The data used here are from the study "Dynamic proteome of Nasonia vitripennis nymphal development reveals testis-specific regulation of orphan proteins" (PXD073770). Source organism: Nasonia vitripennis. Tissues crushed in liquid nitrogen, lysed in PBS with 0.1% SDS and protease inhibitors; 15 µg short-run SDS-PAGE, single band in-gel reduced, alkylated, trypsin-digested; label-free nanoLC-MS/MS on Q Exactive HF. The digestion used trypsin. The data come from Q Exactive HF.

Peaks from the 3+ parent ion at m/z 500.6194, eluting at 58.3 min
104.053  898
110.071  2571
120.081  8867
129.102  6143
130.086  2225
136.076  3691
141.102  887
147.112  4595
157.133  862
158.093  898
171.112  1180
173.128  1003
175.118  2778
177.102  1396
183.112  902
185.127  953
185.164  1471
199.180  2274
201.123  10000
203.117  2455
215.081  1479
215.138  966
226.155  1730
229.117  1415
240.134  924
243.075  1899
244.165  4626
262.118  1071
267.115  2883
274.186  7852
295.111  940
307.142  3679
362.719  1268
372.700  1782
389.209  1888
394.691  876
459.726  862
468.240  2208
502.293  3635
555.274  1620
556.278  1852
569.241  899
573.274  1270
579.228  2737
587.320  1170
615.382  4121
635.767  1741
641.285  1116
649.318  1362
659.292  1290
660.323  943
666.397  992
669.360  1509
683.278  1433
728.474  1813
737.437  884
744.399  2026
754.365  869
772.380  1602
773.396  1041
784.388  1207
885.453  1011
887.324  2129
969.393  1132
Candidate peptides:
- AQKDESILIIDVR - 0.99
Mass error: +0.6 ppm; Share of listed intensity explained: 21%; Backbone bonds with an ion: 7 of 12; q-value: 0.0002; Precursor neutral mass: 1498.836 Da
Fragment ions: y1-NH3+ at 158.093, y1+ at 175.118, y2+ at 274.186, y3+ at 389.209, y4+ at 502.293, y5+ at 615.382, b6-H2O+ at 641.285, b6+ at 659.292, y6+ at 728.474, b7-H2O+ at 754.365, b7+ at 772.380, b8+ at 885.453